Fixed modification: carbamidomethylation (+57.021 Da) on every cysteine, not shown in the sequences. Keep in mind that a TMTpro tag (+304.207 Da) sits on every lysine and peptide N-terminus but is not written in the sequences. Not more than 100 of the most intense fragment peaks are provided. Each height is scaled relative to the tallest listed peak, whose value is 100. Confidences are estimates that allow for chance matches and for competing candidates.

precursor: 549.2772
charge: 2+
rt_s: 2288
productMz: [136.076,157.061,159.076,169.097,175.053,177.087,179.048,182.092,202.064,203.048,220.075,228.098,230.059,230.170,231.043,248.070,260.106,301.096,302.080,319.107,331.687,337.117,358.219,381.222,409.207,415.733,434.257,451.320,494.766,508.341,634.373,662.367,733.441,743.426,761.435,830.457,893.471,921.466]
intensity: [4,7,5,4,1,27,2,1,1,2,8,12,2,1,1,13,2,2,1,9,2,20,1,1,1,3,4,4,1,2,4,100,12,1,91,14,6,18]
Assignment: EDLVCSA
How sure: good, 95%
Mods: only the fixed ones
Calculated mass: 1096.5395 Da
Precursor error: +0.3 ppm
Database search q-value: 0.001
Protein match: Reticulon-4 (Rtn4, Q99P72)
Location: 315-321
Protein's organism: Mus musculus
Peptide ends: one end was not made by the enzyme
Order taken from the database: D2-L3, S6-A7
Assignments: b3 at 662.367 | b4 at 761.435 | y2 at 177.087 | y3 at 337.117 | b5 at 921.466 | internal-CS at 248.070 | a4 at 733.441 | y3-18 at 319.107 | internal-CS-28 at 220.075 | a5 at 893.471 | y2-18 at 159.076 | a3 at 634.373 | b1 at 434.257 | internal-VC at 260.106 | internal-CS-18 at 230.059 | b4-18 at 743.426

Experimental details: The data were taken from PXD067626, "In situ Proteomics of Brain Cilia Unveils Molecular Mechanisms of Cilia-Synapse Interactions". The sample derives from Mus musculus. The digest was prepared with trypsin. Fragmentation was carried out by HCD.